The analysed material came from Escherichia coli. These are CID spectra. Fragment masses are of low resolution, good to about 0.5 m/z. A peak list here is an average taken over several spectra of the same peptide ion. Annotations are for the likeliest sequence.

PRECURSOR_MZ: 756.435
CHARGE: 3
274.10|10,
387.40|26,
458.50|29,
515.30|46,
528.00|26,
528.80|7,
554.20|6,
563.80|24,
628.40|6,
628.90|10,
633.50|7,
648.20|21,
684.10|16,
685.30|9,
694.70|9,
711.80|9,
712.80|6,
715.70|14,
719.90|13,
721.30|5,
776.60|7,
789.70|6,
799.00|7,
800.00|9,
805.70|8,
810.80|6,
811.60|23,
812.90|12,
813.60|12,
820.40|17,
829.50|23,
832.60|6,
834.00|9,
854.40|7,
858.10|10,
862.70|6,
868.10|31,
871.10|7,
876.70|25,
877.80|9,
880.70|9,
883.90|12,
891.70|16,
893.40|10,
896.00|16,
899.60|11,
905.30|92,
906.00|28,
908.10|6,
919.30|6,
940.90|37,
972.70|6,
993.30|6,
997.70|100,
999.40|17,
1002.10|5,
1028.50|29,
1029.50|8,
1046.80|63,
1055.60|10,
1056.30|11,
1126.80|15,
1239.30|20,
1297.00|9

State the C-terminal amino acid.
Arginine, symbol R.

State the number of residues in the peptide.
A total of 25 residues.

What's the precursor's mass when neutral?
Taking the proton mass 1.00728 off the m/z and then multiplying by 3 gives 2266.283 Da.

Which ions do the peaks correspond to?
274.10: y2 | 387.40: y3 | 458.50: y4 | 515.30: y5 | 628.40: y6 | 715.70: y7 | 829.50: y8 | 1028.50: y11 | 812.90: y18^2 | 876.70: y20^2 | 905.30: y21^2 | 1055.60: b12 | 1126.80: b13 | 563.80: b13^2 | 719.90: b17^2 | 820.40: b19^2 | 940.90: b22^2 | 997.70: b23^2 | 1046.80: b24^2 | 633.50: y14-H2O^2 | 1002.10: y23-H2O^2 | 811.60: y8-H2O or b19-H2O^2 | 1029.50: y11+i

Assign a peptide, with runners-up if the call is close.
VM(ox)VIGAGVAGLAAIGAANSLGAIVR
P(correct): 99%

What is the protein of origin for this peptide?
NAD(P) transhydrogenase subunit alpha (pntA, P07001), residues 168 to 192.

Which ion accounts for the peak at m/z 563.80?
The peak at m/z 563.80 is assigned to b13^2, which represents the first 13 residues (VMVIGAGVAGLAA), charge 2+.

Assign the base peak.
m/z 997.70: b23^2, the first 23 residues (VMVIGAGVAGLAAIGAANSLGAI), charge 2+.